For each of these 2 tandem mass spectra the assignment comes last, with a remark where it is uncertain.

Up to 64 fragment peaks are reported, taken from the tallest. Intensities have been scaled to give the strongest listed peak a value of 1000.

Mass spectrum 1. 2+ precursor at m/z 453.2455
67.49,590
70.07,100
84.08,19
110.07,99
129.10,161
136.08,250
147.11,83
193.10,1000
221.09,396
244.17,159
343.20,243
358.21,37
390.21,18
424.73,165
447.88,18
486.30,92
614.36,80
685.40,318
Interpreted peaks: y1 +K = 147.11, y2 +P = 244.17, y3 +N = 358.21, y4 +K = 486.30, y5 +Q = 614.36, y6 +A = 685.40, y6 2+ = 343.20, y7 2+ +Y = 424.73, b2 +GY = 221.09, y1-H2O = 129.10, a2 = 193.10, imm(P) = 70.07, imm(K-NH3) = 84.08, imm(Y) = 136.08
Proposed sequence: GYAQKNPK (99%)
PTMs: none; Chemical formula: C40H64N12O12; Bonds covered: 7 of 7; Protein's organism: Pseudomonas putida; Measured neutral mass: 904.476 Da

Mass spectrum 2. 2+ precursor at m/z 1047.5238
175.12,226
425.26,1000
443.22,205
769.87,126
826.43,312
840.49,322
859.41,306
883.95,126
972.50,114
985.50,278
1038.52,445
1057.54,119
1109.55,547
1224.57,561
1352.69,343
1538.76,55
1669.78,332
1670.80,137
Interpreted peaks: y1 +R = 175.12, y3 +HL = 425.26, y7 = 859.41, y8 +L = 972.50, y9 +H = 1109.55, y10 +D = 1224.57, y11 +K = 1352.69, y12 +W = 1538.76, y12 2+ = 769.87, y13 2+ +L = 826.43, y14 2+ +D = 883.95, b4 = 443.22, b8 = 985.50, b14 = 1669.78, precursor-H2O 2+ = 1038.52
Proposed sequence: VLDDLWKDHLSTMDHLR (50%); VIDDLWKDHLSTMDHLR (50%)
The I/L forms fit the peaks equally well.
Measured neutral mass: 2093.033 Da

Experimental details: The sample was prepared from Pseudomonas putida KT2440. Sample details: strain: PaW85 (KT2440 isogenic); material: whole cells; genotype: truA deletion; medium: M9 glucose + casamino acids; time: mid-log phase. Digestion enzyme: trypsin. The peptides were measured on LTQ Orbitrap XL.